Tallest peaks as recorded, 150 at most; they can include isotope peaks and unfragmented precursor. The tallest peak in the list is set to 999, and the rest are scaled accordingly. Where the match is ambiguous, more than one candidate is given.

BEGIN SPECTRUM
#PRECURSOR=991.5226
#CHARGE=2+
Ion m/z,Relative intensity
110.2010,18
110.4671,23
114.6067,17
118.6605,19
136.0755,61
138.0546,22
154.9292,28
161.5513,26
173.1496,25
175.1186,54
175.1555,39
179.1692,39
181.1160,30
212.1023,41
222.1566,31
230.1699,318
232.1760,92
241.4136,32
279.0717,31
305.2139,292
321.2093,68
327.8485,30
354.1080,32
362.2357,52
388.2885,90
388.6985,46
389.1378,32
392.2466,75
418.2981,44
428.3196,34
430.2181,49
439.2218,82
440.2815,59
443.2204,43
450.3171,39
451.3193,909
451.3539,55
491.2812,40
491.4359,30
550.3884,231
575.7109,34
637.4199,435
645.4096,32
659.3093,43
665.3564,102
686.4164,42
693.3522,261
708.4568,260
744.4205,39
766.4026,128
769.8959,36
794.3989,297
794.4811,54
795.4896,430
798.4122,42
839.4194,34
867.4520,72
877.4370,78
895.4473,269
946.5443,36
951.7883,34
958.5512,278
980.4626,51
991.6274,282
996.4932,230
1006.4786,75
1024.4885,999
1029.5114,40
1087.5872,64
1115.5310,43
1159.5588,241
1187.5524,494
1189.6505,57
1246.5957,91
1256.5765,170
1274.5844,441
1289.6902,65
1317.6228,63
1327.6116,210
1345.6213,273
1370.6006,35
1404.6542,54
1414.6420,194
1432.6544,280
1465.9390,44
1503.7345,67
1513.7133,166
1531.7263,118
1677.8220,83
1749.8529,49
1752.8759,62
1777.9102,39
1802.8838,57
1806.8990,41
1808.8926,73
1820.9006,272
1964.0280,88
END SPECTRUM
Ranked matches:
- (+304.21)-AN(-17.03)GYTTEYSASVK(+304.21), probability 70%
- other, probability 30%
Peak identities:
451.3193: y1
550.3884: y2
637.4199: y3
708.4568: y4
795.4896: y5
958.5512: y6
1087.5872: y7
1289.6902: y9
693.3522: b4
794.3989: b5
895.4473: b6
1024.4885: b7
1187.5524: b8
1274.5844: b9
1345.6213: b10
1432.6544: b11
1531.7263: b12
877.4370: b6-H2O
1006.4786: b7-H2O
1256.5765: b9-H2O
1327.6116: b10-H2O
1414.6420: b11-H2O
1513.7133: b12-H2O
665.3564: a4
766.4026: a5
867.4520: a6
996.4932: a7
1159.5588: a8
1246.5957: a9
1317.6228: a10
1404.6542: a11
1503.7345: a12
136.0755: Imm-Y
305.2139: tag ion

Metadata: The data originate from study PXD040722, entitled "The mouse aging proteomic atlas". Organism: Mus musculus. Conditions of this sample: strain: C57BL/6J; genotype: wild type; mixed in run: ages 6, 15, 24 and 30 months. Proteins were digested with trypsin. The peptides were measured on Orbitrap Fusion Lumos.